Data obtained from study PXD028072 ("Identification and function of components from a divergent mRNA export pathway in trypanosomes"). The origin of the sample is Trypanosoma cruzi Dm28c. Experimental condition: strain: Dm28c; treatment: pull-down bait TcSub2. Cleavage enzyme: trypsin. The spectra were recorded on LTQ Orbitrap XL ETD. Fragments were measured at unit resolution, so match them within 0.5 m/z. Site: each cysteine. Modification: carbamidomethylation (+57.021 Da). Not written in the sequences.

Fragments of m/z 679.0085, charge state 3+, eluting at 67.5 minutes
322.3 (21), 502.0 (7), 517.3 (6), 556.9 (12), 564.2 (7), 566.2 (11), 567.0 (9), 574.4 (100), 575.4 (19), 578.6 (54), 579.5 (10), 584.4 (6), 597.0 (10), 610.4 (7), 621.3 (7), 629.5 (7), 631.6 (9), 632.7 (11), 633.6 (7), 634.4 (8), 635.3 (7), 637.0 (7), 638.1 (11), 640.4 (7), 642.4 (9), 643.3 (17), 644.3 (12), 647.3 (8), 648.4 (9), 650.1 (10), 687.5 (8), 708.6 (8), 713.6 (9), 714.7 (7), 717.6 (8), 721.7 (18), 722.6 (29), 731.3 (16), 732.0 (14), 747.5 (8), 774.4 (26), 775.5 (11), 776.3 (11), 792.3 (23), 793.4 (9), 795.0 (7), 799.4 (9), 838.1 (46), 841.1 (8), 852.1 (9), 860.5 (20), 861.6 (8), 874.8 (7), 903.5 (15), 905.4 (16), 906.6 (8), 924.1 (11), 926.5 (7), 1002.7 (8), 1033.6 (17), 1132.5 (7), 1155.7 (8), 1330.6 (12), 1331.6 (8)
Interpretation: GMM[Oxidation]LDDLLQVESIPGSVSK
Conf.: 75%
Close rivals: GM[Oxidation]MLDDLLQVESIPGSVSK (25%)
These differ only in where the modification sits.
Peak annotations (top candidate):
502.0: y10(2+)
517.3: b9(2+)
556.9: y11-H2O(2+)
564.2: b5
574.4: y6
575.4: y6 M+1
631.6: b11(2+)
687.5: y7
722.6: b13-H2O(2+)
731.3: b13(2+)
774.4: y8
775.5: y8 M+1
792.3: b7
793.4: b7 M+1
799.4: b15-H2O(2+)
852.1: b16(2+)
903.5: y9
905.4: b8
924.1: y17(2+)
1002.7: y10
1033.6: b9
1132.5: b10